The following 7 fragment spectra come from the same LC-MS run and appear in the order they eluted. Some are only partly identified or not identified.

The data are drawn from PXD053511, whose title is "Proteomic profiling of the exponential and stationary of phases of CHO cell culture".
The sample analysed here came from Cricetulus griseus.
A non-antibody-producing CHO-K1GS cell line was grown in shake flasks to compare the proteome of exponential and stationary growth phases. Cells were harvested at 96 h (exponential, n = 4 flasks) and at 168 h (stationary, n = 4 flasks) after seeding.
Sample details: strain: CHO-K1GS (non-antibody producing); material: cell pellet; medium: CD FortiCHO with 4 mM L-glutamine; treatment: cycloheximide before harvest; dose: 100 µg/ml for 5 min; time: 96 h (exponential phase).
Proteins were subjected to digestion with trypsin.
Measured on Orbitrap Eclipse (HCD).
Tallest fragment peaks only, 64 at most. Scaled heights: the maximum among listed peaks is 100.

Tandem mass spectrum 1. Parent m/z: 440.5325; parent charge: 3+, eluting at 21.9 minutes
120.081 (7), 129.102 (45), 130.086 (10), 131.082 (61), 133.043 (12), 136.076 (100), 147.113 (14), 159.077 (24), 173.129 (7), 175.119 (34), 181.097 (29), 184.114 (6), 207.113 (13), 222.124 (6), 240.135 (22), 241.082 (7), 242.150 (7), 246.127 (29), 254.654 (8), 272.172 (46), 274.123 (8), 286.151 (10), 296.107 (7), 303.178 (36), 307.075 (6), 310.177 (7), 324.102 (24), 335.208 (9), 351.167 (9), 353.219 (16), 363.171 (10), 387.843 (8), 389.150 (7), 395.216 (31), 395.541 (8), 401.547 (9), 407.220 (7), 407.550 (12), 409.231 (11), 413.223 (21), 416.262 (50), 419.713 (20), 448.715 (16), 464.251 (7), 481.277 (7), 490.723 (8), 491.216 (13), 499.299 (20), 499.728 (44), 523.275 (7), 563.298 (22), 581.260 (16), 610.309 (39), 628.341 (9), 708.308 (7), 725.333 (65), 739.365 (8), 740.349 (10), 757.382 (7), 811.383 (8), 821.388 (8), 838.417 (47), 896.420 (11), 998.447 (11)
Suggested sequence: SAYC(+57.02)LDSNHPR (very high, 99%)
Protein's organism: Cricetulus griseus
Order not fixed by the main ion series: S1-A2
Identified fragments:
120.081 7 unassigned
129.102 45 unassigned
130.086 10 unassigned
131.082 61 a2
133.043 12 immonium C(cam)
136.076 100 immonium Y
147.113 14 unassigned
159.077 24 b2
173.129 7 unassigned
175.119 34 y1
181.097 29 unassigned
184.114 6 unassigned
207.113 13 unassigned
222.124 6 unassigned
240.135 22 unassigned
241.082 7 unassigned
242.150 7 unassigned
246.127 29 C(+57.02)L-CO internal
254.654 8 unassigned
272.172 46 y2
274.123 8 C(+57.02)L internal
286.151 10 unassigned
296.107 7 YC(+57.02)-CO internal
303.178 36 unassigned
307.075 6 unassigned
310.177 7 unassigned
324.102 24 YC(+57.02) internal
335.208 9 unassigned
351.167 9 unassigned
353.219 16 unassigned
363.171 10 y6^2+
387.843 8 y9^3+
389.150 7 C(+57.02)LD internal
395.216 31 unassigned
395.541 8 unassigned
401.547 9 unassigned
407.220 7 unassigned
407.550 12 unassigned
409.231 11 y3
413.223 21 unassigned
416.262 50 unassigned
419.713 20 y7^2+
448.715 16 unassigned
464.251 7 unassigned
481.277 7 unassigned
490.723 8 y8-H2O^2+
491.216 13 y8-NH3^2+
499.299 20 unassigned
499.728 44 y8^2+
523.275 7 y4
563.298 22 unassigned
581.260 16 y9^2+
610.309 39 y5
628.341 9 unassigned
708.308 7 y6-NH3
725.333 65 y6
739.365 8 unassigned
740.349 10 unassigned
757.382 7 unassigned
811.383 8 unassigned
821.388 8 y7-NH3
838.417 47 y7
896.420 11 unassigned
998.447 11 y8
Looks chimeric with: RTHLASDDLYK, 3+, precursor 440.23. Ions: y1 147.113, y2 310.177, b3 395.216, y6 740.349, y7 811.383, b8 896.420

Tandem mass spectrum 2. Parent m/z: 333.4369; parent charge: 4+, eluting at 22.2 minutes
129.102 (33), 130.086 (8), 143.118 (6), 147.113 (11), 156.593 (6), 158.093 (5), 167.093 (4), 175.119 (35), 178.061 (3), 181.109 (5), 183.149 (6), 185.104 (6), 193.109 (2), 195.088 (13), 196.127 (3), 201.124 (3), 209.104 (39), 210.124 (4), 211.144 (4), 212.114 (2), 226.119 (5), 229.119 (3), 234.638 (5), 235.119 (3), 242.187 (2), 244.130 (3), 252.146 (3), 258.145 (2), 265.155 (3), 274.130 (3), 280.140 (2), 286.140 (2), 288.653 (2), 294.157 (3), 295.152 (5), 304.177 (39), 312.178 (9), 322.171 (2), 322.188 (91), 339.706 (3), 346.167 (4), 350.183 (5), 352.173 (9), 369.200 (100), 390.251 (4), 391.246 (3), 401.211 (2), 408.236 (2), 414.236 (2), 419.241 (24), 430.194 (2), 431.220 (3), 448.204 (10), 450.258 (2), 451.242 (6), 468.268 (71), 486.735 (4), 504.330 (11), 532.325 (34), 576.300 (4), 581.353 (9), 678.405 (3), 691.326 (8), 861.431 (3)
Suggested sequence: LKVEGLDKDGEK (high, 90%)
Order not fixed by the main ion series: L1-K2, V3-E4, G5-L6, G10-E11
Identified fragments:
129.102 33 y1-H2O
130.086 8 y1-NH3
143.118 6 unassigned
147.113 11 y1
156.593 6 unassigned
158.093 5 unassigned
167.093 4 y3^2+
175.119 35 unassigned
178.061 3 unassigned
181.109 5 unassigned
183.149 6 unassigned
185.104 6 unassigned
193.109 2 unassigned
195.088 13 unassigned
196.127 3 unassigned
201.124 3 unassigned
209.104 39 unassigned
210.124 4 unassigned
211.144 4 unassigned
212.114 2 unassigned
226.119 5 unassigned
229.119 3 unassigned
234.638 5 unassigned
235.119 3 unassigned
242.187 2 b2
244.130 3 unassigned
252.146 3 unassigned
258.145 2 y2-H2O
265.155 3 unassigned
274.130 3 unassigned
280.140 2 y5-NH3^2+
286.140 2 unassigned
288.653 2 y5^2+
294.157 3 unassigned
295.152 5 unassigned
304.177 39 unassigned
312.178 9 unassigned
322.171 2 unassigned
322.188 91 unassigned
339.706 3 unassigned
346.167 4 y6^2+
350.183 5 unassigned
352.173 9 unassigned
369.200 100 unassigned
390.251 4 unassigned
391.246 3 unassigned
401.211 2 unassigned
408.236 2 unassigned
414.236 2 unassigned
419.241 24 unassigned
430.194 2 y4-H2O
431.220 3 y8^2+
448.204 10 y4
450.258 2 unassigned
451.242 6 unassigned
468.268 71 unassigned
486.735 4 y9-H2O^2+
504.330 11 unassigned
532.325 34 unassigned
576.300 4 y5
581.353 9 unassigned
678.405 3 unassigned
691.326 8 y6
861.431 3 y8
Looks chimeric with: HALPLVGHR, 3+, precursor 333.87. Ions: y1 175.119, b2 209.104, y2 312.178, b3 322.188, y3 369.200, b4 419.241, y4 468.268, b5 532.325, y5 581.353, y6 678.405

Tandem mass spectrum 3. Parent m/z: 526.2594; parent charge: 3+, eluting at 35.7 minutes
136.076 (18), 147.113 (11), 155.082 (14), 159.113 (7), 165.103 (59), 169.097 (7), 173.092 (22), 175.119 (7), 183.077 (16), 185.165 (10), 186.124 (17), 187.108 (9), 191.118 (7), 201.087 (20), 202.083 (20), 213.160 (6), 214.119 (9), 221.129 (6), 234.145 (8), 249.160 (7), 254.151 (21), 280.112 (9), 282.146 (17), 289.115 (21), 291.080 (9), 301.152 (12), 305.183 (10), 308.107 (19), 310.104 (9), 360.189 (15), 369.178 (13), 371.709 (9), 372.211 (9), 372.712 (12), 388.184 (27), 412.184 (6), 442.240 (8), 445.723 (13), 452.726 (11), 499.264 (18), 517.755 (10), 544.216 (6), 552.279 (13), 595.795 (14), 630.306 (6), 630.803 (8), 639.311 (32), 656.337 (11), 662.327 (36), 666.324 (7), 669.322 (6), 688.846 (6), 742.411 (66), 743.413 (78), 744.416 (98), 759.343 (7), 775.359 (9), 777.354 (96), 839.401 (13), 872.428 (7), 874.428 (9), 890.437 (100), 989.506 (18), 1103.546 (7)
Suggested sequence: EAVSSNVIDYGHASK (very high, 99%)
Protein's organism: Cricetulus griseus
Order not fixed by the main ion series: E1-A2
Identified fragments:
136.076 18 immonium Y
147.113 11 y1
155.082 14 unassigned
159.113 7 VS-CO internal
165.103 59 unassigned
169.097 7 VS-H2O internal
173.092 22 a2
175.119 7 unassigned
183.077 16 b2-H2O
185.165 10 VI-CO internal
186.124 17 NV-CO internal
187.108 9 VS internal
191.118 7 unassigned
201.087 20 b2
202.083 20 SN internal
213.160 6 VI internal
214.119 9 NV internal
221.129 6 unassigned
234.145 8 y2
249.160 7 unassigned
254.151 21 unassigned
280.112 9 unassigned
282.146 17 b3-H2O
289.115 21 SSN internal
291.080 9 unassigned
301.152 12 SNV internal
305.183 10 y3
308.107 19 unassigned
310.104 9 unassigned
360.189 15 unassigned
369.178 13 b4-H2O
371.709 9 unassigned
372.211 9 unassigned
372.712 12 unassigned
388.184 27 VSSN internal
412.184 6 unassigned
442.240 8 y4
445.723 13 y8^2+
452.726 11 unassigned
499.264 18 y5
517.755 10 unassigned
544.216 6 unassigned
552.279 13 y10^2+
595.795 14 y11^2+
630.306 6 y12-H2O^2+
630.803 8 y12-NH3^2+
639.311 32 y12^2+
656.337 11 unassigned
662.327 36 y6
666.324 7 unassigned
669.322 6 b7-H2O
688.846 6 y13^2+
742.411 66 unassigned
743.413 78 unassigned
744.416 98 unassigned
759.343 7 y7-H2O
775.359 9 unassigned
777.354 96 y7
839.401 13 unassigned
872.428 7 y8-H2O
874.428 9 unassigned
890.437 100 y8
989.506 18 y9
1103.546 7 y10

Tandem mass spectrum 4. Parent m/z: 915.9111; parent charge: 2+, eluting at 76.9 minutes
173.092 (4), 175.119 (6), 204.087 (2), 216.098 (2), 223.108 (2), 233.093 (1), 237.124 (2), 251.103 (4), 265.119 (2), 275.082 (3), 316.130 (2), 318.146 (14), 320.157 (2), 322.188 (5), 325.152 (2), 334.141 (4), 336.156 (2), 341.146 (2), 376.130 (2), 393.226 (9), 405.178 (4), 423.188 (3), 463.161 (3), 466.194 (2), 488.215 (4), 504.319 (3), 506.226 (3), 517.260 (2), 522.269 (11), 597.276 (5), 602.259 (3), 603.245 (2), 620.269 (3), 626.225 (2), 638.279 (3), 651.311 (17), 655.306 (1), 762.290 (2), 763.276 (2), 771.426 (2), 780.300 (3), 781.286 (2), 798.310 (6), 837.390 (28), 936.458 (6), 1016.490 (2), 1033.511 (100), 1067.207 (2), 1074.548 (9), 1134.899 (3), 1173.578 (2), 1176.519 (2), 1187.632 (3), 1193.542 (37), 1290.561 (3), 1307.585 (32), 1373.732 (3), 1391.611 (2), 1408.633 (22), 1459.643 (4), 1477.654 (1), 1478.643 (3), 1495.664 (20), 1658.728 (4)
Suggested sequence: ATYSTNC(+57.02)PVWEEAFR (very high, 99%)
Order not fixed by the main ion series: A1-T2
Identified fragments:
173.092 4 b2
175.119 6 y1
204.087 2 unassigned
216.098 2 TN internal
223.108 2 YS-CO internal
233.093 1 YS-H2O internal
237.124 2 TY-CO internal
251.103 4 YS internal
265.119 2 TY internal
275.082 3 NC(+57.02) internal
316.130 2 WE internal
318.146 14 b3-H2O
320.157 2 unassigned
322.188 5 y2
325.152 2 unassigned
334.141 4 unassigned
336.156 2 b3
341.146 2 unassigned
376.130 2 TNC(+57.02) internal
393.226 9 y3
405.178 4 b4-H2O
423.188 3 b4
463.161 3 STNC(+57.02) internal
466.194 2 YSTN internal
488.215 4 unassigned
504.319 3 unassigned
506.226 3 b5-H2O
517.260 2 y8^2+
522.269 11 y4
597.276 5 y9^2+
602.259 3 unassigned
603.245 2 unassigned
620.269 3 b6-H2O
626.225 2 unassigned
638.279 3 b6
651.311 17 y5
655.306 1 unassigned
762.290 2 unassigned
763.276 2 unassigned
771.426 2 unassigned
780.300 3 b7-H2O
781.286 2 b7-NH3
798.310 6 b7
837.390 28 y6
936.458 6 y7
1016.490 2 y8-NH3
1033.511 100 y8
1067.207 2 unassigned
1074.548 9 unassigned
1134.899 3 unassigned
1173.578 2 unassigned
1176.519 2 y9-NH3
1187.632 3 unassigned
1193.542 37 y9
1290.561 3 y10-NH3
1307.585 32 y10
1373.732 3 unassigned
1391.611 2 y11-NH3
1408.633 22 y11
1459.643 4 unassigned
1477.654 1 y12-H2O
1478.643 3 y12-NH3
1495.664 20 y12
1658.728 4 y13
Looks chimeric with: QTQVSVLPEGGETPLFK, 2+, precursor 915.49. Ions: y4 504.319, y10 1074.548, y11 1187.632, y13 1373.732

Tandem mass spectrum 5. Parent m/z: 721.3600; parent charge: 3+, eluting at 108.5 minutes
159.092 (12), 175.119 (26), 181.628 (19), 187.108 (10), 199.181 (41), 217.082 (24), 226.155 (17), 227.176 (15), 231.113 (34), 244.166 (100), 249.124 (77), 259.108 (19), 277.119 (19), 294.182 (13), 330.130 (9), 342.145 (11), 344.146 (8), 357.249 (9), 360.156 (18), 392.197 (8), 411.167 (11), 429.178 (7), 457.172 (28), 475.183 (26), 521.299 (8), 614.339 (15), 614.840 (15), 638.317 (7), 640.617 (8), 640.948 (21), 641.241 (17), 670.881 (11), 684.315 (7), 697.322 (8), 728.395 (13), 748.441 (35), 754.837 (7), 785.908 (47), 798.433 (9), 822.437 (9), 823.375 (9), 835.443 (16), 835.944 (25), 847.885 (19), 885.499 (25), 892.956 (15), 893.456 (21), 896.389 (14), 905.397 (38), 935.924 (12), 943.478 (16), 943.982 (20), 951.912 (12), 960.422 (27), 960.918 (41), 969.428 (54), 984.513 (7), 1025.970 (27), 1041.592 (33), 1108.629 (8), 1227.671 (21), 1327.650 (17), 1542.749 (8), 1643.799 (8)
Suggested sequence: EFTDVDDLWGVHPFFIPK (very high, 99%)
Order not fixed by the main ion series: E1-F2, G10-V11, P13-F15, P17-K18
Identified fragments:
159.092 12 immonium W
175.119 26 unassigned
181.628 19 unassigned
187.108 10 unassigned
199.181 41 unassigned
217.082 24 TD internal
226.155 17 y2-H2O
227.176 15 unassigned
231.113 34 unassigned
244.166 100 y2
249.124 77 a2
259.108 19 b2-H2O
277.119 19 b2
294.182 13 unassigned
330.130 9 DVD internal
342.145 11 unassigned
344.146 8 DDL internal
357.249 9 y3
360.156 18 b3-H2O
392.197 8 PFF internal
411.167 11 unassigned
429.178 7 unassigned
457.172 28 unassigned
475.183 26 b4-H2O
521.299 8 y9^2+
614.339 15 y10^2+
614.840 15 y10^2+ iso1
638.317 7 unassigned
640.617 8 unassigned
640.948 21 unassigned
641.241 17 unassigned
670.881 11 y11^2+
684.315 7 unassigned
697.322 8 unassigned
728.395 13 y12^2+
748.441 35 y6
754.837 7 unassigned
785.908 47 y13^2+
798.433 9 unassigned
822.437 9 unassigned
823.375 9 unassigned
835.443 16 y14^2+
835.944 25 y14^2+ iso1
847.885 19 unassigned
885.499 25 y7
892.956 15 y15^2+
893.456 21 y15^2+ iso1
896.389 14 unassigned
905.397 38 unassigned
935.924 12 unassigned
943.478 16 y16^2+
943.982 20 y16^2+ iso1
951.912 12 unassigned
960.422 27 unassigned
960.918 41 unassigned
969.428 54 unassigned
984.513 7 unassigned
1025.970 27 unassigned
1041.592 33 y9
1108.629 8 unassigned
1227.671 21 y10
1327.650 17 unassigned
1542.749 8 unassigned
1643.799 8 unassigned

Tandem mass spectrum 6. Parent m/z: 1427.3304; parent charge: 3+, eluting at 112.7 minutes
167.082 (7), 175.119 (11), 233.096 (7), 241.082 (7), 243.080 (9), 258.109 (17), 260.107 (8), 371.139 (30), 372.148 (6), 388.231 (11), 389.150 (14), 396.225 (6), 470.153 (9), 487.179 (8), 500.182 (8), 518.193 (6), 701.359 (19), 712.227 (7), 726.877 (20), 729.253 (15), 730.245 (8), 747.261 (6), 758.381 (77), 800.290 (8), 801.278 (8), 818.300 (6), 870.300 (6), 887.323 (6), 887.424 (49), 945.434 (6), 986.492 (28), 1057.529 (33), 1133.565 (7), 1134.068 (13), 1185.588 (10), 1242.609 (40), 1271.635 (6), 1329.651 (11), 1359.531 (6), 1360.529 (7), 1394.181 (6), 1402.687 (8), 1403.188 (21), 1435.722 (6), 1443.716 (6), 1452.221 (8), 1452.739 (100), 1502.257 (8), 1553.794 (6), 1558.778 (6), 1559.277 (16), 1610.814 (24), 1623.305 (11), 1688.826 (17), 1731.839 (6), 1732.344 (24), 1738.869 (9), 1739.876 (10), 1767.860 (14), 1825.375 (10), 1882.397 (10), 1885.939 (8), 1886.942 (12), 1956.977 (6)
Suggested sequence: EMQENDASMQNVVFDYLHATAFQGTPLGQAVEGPSENVR (very high, 99%)
Order not fixed by the main ion series: E1-Q3, N5-D6, S8-Q10, N11-V12, F14-D15, Y16-L17, H18-T20, P26-L27, P34-E36, N37-V38
Identified fragments:
167.082 7 unassigned
175.119 11 y1
233.096 7 a2
241.082 7 unassigned
243.080 9 b2-H2O
258.109 17 QE internal
260.107 8 MQ internal
371.139 30 b3-H2O
372.148 6 unassigned
388.231 11 y3
389.150 14 b3
396.225 6 PLGQ internal
470.153 9 unassigned
487.179 8 QEND internal
500.182 8 b4-H2O
518.193 6 b4
701.359 19 y6
712.227 7 unassigned
726.877 20 y14^2+
729.253 15 b6-H2O
730.245 8 unassigned
747.261 6 b6
758.381 77 y7
800.290 8 b7-H2O
801.278 8 b7-NH3
818.300 6 b7
870.300 6 unassigned
887.323 6 b8-H2O
887.424 49 y8
945.434 6 unassigned
986.492 28 y9
1057.529 33 y10
1133.565 7 y22^2+
1134.068 13 y22^2+ iso1
1185.588 10 y11
1242.609 40 y12
1271.635 6 y24^2+
1329.651 11 unassigned
1359.531 6 b12-H2O
1360.529 7 b12-H2O iso1
1394.181 6 y26-NH3^2+
1402.687 8 y26^2+
1403.188 21 y26^2+ iso1
1435.722 6 y14-NH3
1443.716 6 y27-NH3^2+
1452.221 8 y27^2+
1452.739 100 y14
1502.257 8 unassigned
1553.794 6 y15
1558.778 6 y29^2+
1559.277 16 y29^2+ iso1
1610.814 24 y16
1623.305 11 unassigned
1688.826 17 unassigned
1731.839 6 y32^2+
1732.344 24 unassigned
1738.869 9 y17
1739.876 10 y17 iso1
1767.860 14 unassigned
1825.375 10 unassigned
1882.397 10 unassigned
1885.939 8 y18
1886.942 12 y18 iso1
1956.977 6 y19

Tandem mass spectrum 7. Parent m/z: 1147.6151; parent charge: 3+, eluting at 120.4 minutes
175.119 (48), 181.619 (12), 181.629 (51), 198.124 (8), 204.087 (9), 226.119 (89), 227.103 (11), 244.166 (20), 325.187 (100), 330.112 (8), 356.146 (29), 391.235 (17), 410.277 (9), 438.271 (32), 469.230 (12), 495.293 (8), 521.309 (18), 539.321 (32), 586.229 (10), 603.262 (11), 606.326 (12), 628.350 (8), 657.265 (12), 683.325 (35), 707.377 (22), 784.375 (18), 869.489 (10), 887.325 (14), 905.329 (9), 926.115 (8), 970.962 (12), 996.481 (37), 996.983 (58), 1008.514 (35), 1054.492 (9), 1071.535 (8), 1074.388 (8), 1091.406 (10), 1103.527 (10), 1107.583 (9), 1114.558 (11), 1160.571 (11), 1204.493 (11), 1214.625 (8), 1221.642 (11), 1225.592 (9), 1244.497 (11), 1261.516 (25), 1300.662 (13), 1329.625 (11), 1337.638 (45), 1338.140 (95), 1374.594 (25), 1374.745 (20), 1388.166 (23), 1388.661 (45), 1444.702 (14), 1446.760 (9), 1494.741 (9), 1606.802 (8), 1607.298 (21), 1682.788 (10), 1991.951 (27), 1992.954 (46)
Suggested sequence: AMQALLQIQQGLQTLQTEAPGLVPSLGSFGTSR (low, 60%)
Identified fragments:
175.119 48 y1
181.619 12 unassigned
181.629 51 unassigned
198.124 8 unassigned
204.087 9 unassigned
226.119 89 unassigned
227.103 11 unassigned
244.166 20 unassigned
325.187 100 unassigned
330.112 8 unassigned
356.146 29 unassigned
391.235 17 unassigned
410.277 9 unassigned
438.271 32 unassigned
469.230 12 unassigned
495.293 8 unassigned
521.309 18 unassigned
539.321 32 unassigned
586.229 10 unassigned
603.262 11 unassigned
606.326 12 unassigned
628.350 8 b6
657.265 12 unassigned
683.325 35 unassigned
707.377 22 unassigned
784.375 18 unassigned
869.489 10 b8
887.325 14 unassigned
905.329 9 unassigned
926.115 8 unassigned
970.962 12 unassigned
996.481 37 unassigned
996.983 58 unassigned
1008.514 35 y10
1054.492 9 unassigned
1071.535 8 unassigned
1074.388 8 unassigned
1091.406 10 unassigned
1103.527 10 unassigned
1107.583 9 y11
1114.558 11 unassigned
1160.571 11 unassigned
1204.493 11 unassigned
1214.625 8 unassigned
1221.642 11 unassigned
1225.592 9 unassigned
1244.497 11 unassigned
1261.516 25 unassigned
1300.662 13 unassigned
1329.625 11 unassigned
1337.638 45 unassigned
1338.140 95 unassigned
1374.594 25 unassigned
1374.745 20 y14
1388.166 23 unassigned
1388.661 45 unassigned
1444.702 14 unassigned
1446.760 9 unassigned
1494.741 9 unassigned
1606.802 8 unassigned
1607.298 21 unassigned
1682.788 10 unassigned
1991.951 27 unassigned
1992.954 46 unassigned